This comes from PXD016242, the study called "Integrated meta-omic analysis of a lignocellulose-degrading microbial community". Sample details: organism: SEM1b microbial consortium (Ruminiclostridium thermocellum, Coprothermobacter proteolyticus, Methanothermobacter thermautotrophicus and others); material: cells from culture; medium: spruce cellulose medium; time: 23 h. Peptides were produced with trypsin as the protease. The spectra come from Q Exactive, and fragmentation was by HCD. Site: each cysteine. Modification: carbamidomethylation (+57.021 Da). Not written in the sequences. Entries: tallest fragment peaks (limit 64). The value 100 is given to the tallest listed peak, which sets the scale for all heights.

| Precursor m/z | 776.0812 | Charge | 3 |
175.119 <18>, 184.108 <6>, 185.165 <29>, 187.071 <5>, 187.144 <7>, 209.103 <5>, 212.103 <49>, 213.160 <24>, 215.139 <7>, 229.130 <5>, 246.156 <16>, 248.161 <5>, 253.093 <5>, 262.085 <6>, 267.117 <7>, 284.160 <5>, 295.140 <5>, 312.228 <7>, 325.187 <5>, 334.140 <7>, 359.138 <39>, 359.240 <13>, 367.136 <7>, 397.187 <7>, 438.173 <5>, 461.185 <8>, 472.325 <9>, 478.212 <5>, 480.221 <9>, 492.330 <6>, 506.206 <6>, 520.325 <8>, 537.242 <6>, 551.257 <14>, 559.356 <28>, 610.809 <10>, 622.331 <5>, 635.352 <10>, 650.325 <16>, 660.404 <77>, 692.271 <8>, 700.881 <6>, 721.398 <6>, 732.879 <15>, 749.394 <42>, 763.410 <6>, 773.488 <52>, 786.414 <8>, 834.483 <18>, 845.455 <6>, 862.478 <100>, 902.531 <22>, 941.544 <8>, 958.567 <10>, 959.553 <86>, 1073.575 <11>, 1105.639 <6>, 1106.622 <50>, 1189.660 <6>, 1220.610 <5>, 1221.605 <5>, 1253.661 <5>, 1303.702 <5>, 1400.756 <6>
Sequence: VIVAHDNIPNM(+15.99)FGQ(+0.98)ITSLIAR [confident]
Modifications: oxidation on M11 and deamidation on Q14
Calculated monoisotopic mass: 2325.2151 Da
Bond coverage: 17 of 20
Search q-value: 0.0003
Protein: D-3-phosphoglycerate dehydrogenase (Cthe_3035, A3DJV2)
Residues: 320-340
Organism: Acetivibrio thermocellus
Precursor neutral mass: 2325.222 Da
Residues whose order the peaks leave open: V1-I2, A4-H5, P9-N10
Fragment ions: 175.119 is y1; 184.108 is int PN-CO; 185.165 is a2; 187.071 is int GQ(+0.98); 187.144 is int IT-CO; 209.103 is int AH; 212.103 is int PN; 213.160 is b2; 215.139 is int IT; 229.130 is y2-NH3; 246.156 is y2; 253.093 is int HD; 262.085 is int NM(+15.99); 312.228 is b3; 325.187 is int NIP; 334.140 is int FGQ(+0.98); 359.138 is int PNM(+15.99); 359.240 is y3; 367.136 is int HDN; 438.173 is int AHDN; 472.325 is y4; 480.221 is int HDNI; 492.330 is a5; 506.206 is int PNM(+15.99)F; 520.325 is b5; 559.356 is y5; 610.809 is b11++; 635.352 is b6; 660.404 is y6; 692.271 is int PNM(+15.99)FGQ(+0.98); 700.881 is y13-CH4SO++; 721.398 is a7; 732.879 is y13++; 749.394 is b7; 773.488 is y7; 834.483 is a8; 845.455 is b8-NH3; 862.478 is b8; 902.531 is y8; 941.544 is y9-H2O; 959.553 is y9; 1073.575 is b10; 1106.622 is y10; 1189.660 is y11-CH4SO; 1220.610 is b11; 1221.605 is b11 isotope; 1253.661 is y11; 1303.702 is y12-CH4SO; 1400.756 is y13-CH4SO